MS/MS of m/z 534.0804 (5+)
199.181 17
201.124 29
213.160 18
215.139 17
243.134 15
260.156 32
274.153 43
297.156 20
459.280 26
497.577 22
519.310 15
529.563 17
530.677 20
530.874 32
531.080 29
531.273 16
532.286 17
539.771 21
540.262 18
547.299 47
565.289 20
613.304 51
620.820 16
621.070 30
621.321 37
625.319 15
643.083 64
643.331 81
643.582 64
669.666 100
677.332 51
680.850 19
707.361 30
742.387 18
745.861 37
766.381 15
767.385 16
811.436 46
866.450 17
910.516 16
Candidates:
#1 PAQLHIGFQALHQFC[Carbamidomethyl]AQHGRPPR: 90%
Mods: carbamidomethylation on C15 | Molecular formula: C119H180N40O29S | Error: +3.6 ppm | Explained intensity: 43% | Cleavages seen: 8 of 22 | Taxon: Homo sapiens | Measured neutral mass: 2665.366 Da | Residues the ladder does not order: P1-Q3, L4-H5, G7-A10, C15-R23
Peak assignments:
mz,ion
669.666,y17³⁺
677.332,y11²⁺
613.304,y10²⁺
547.299,b5
274.153,b5²⁺
745.861,y12²⁺
530.874,precursor-NH3⁵⁺ isotope
707.361,y18³⁺
531.080,precursor-NH3⁵⁺ 2nd isotope
497.577,y12³⁺
539.771,y9²⁺
297.156,b3
530.677,precursor-NH3⁵⁺
532.286,b10²⁺

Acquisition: The sample material stems from Homo sapiens. The peptide ions were fragmented by HCD.